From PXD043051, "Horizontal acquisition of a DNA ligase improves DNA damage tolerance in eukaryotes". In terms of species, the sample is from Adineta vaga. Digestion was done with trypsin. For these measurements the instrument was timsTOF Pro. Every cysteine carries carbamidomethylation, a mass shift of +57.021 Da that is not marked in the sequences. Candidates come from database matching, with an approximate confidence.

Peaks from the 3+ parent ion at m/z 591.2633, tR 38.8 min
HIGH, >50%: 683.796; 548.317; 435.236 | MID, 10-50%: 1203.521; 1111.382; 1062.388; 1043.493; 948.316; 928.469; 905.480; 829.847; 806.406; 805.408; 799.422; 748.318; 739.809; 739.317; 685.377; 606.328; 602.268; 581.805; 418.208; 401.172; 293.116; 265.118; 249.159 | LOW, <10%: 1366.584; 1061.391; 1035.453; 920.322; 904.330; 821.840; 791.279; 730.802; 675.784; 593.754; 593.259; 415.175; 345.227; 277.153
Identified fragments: y3 = 435.236; y4 = 548.317; y5 = 685.377; y6 = 799.422; y7 = 928.469; y8 = 1043.493; y9 = 1203.521; y9++ = 602.268; y10 = 1366.584; y10++ = 683.796; y11++ = 748.318; y12++ = 829.847; b2 = 277.153; y3-NH3 = 418.208; y9-H2O++ = 593.259; y9-NH3++ = 593.754; y11-H2O++ = 739.317; y11-NH3++ = 739.809; a2 = 249.159; internal YE-CO = 265.118; internal YE = 293.116
Leading candidate: IYEYCDENHLPYR
How sure: very high
Modified residues: only the fixed ones
Chemical formula: C79H110N20O25S
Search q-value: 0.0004
Order not fixed by the main ion series: P11-R13